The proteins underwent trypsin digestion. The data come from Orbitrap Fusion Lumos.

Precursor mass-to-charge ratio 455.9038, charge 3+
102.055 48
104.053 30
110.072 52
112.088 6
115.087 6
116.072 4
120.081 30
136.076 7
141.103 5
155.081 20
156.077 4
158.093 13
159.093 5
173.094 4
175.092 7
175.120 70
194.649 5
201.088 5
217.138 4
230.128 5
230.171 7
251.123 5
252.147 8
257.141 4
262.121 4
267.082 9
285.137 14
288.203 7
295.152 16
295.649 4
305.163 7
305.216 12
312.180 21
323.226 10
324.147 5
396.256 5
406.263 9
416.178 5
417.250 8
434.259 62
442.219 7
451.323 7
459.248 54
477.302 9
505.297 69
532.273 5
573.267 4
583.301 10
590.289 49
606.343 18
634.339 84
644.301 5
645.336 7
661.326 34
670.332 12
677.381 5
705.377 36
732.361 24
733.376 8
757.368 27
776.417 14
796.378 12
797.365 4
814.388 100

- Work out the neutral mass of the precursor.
  Subtract 1.00728 from the m/z and multiply the result by 3: 1364.690 Da.

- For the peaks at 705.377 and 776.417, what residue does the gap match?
  The spacing comes out at 71.040. That corresponds to alanine (A), residue mass 71.037.

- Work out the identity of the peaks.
  immonium E: 102.06
immonium M: 104.05
immonium H: 110.07
immonium R-NH3: 112.09
immonium F: 120.08
y1-NH3: 158.09
internal AE-CO: 173.09
y1: 175.12
internal AE: 201.09
y3^2+: 230.13
internal FH-CO: 257.14
internal FH: 285.14
y2-NH3: 295.15
y4^2+: 295.65
intact tag: 305.22
y2: 312.18
a1: 406.26
internal MFH: 416.18
b1: 434.26
y3-NH3: 442.22
y3: 459.25
a2: 477.30
b2: 505.30
y4-NH3: 573.27
y4: 590.29
a3: 606.34
b3: 634.34
y5-NH3: 644.30
y5: 661.33
a4: 677.38
b4: 705.38
y6: 732.36
b5: 776.42

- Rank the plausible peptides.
  (tmtpro)-EAEAAMFHR - very strong

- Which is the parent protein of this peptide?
  Isoform M1 of Pyruvate kinase PKM (Pkm, P52480-2), residues 384 to 392.

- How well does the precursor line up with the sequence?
  +4.7 ppm, based on a calculated m/z of 455.9017.

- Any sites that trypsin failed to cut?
  None were missed.

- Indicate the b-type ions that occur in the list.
  b1, b2, b3, b4 and b5.